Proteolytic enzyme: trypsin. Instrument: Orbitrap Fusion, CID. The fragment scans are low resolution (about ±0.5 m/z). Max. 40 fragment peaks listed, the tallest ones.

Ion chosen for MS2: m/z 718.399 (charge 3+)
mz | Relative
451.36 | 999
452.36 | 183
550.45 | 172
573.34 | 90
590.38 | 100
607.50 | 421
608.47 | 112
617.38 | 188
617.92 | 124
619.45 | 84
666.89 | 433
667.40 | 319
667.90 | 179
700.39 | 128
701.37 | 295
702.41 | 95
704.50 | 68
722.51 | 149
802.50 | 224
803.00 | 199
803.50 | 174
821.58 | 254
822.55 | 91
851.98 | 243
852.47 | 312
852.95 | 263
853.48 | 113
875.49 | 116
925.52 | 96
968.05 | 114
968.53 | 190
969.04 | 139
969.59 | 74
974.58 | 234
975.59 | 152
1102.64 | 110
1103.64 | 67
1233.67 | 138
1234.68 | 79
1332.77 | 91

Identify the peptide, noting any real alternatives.
LGFSEVELVQMVVDGVK(itraq8)
Confidence: 99%

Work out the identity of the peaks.
* 451.36 = y1
* 452.36 = y1 isotope
* 550.45 = y2
* 590.38 = y8++
* 607.50 = y3
* 608.47 = y3 isotope
* 617.38 = b11++
* 666.89 = b12++
* 704.50 = y4-H2O
* 722.51 = y4
* 802.50 = b15++
* 821.58 = y5
* 822.55 = y5 isotope
* 851.98 = b16++
* 875.49 = b8
* 974.58 = b9
* 975.59 = b9 isotope
* 1102.64 = b10
* 1103.64 = b10 isotope
* 1233.67 = b11
* 1234.68 = b11 isotope
* 1332.77 = b12

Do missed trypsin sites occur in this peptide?
It has none.

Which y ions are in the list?
y1, y2, y3, y4, y5 and y8.

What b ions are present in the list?
b8, b9, b10, b11, b12, b15 and b16.